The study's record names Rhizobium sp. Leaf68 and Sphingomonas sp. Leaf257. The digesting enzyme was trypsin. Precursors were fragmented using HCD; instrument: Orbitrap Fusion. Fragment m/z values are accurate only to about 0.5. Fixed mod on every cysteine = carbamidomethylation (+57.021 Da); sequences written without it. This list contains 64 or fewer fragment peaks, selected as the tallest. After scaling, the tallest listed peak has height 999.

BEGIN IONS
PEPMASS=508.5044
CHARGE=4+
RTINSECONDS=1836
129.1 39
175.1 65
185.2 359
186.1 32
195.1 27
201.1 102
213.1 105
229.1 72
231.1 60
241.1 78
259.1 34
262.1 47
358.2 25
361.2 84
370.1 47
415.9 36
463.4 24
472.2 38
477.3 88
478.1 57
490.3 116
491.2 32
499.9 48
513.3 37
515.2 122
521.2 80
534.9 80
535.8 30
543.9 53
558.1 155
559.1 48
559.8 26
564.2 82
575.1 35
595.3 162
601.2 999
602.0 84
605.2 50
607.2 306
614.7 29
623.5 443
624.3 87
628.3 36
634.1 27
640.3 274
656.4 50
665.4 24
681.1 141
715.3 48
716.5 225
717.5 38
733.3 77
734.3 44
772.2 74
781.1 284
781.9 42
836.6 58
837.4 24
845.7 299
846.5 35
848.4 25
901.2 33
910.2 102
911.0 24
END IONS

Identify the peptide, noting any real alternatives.
LVEEEADKRLDQDEVSR (confidence 99%)

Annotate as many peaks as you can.
y(15)-H2O+++ at 601.2 | y(10)++ at 623.5 | a(2)+ at 185.2 | y(15)+++ at 607.2 | y(14)++ at 845.7 | y(13)++ at 781.1 | y(16)+++ at 640.3 | y(12)++ at 716.5 | y(11)++ at 681.1 | y(4)+ at 490.3 | b(2)+ at 213.1 | y(15)++ at 910.2 | y(3)+ at 361.2 | y(14)+++ at 564.2 | y(13)+++ at 521.2 | y(6)+ at 733.3 | y(1)+ at 175.1 | y(5)+ at 605.2 | y(6)-H2O+ at 715.3 | y(2)+ at 262.1 | y(6)+ isotope at 734.3 | y(4)+ isotope at 491.2 | b(2)-H2O+ at 195.1 | y(7)+ at 848.4

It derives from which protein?
ATP-dependent protease ATPase subunit HslU (hslU, A0A7Y7QW94, Sphingomonas sanguinis), residues 215 to 231; number of other genes with the same peptide: 4.

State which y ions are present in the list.
y1, y2, y3, y4, y5, y6, y7, y10, y11, y12, y13, y14, y15 and y16.

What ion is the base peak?
mz=601.2; ion=y(15)-H2O+++; description=the last 15 residues (EEEADKRLDQDEVSR), charge 3+ after loss of water